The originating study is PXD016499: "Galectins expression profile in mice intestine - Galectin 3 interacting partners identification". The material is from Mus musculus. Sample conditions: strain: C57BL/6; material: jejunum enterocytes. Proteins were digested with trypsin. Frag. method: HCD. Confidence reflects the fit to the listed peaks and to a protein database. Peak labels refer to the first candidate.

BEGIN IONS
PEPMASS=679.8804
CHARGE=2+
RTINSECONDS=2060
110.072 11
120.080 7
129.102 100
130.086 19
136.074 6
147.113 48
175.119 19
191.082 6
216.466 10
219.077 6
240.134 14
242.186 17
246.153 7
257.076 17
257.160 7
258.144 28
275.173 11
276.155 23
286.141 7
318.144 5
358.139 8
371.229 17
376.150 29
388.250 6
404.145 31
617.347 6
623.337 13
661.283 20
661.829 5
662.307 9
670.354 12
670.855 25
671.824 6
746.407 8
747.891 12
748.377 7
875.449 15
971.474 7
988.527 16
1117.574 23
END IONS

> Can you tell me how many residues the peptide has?
It contains 12 residues.

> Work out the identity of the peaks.
129.102 -> y1-H2O; 147.113 -> y1; 258.144 -> y2-NH3; 1117.574 -> y10; 130.086 -> y1-NH3; 371.229 -> b3; 242.186 -> b2; 988.527 -> y9; 875.449 -> y8; 623.337 -> y11++; 275.173 -> y2; 746.407 -> y7; 257.160 -> y2-H2O; 388.250 -> y3

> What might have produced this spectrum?
LKELEESAAIQK (prob. 99%)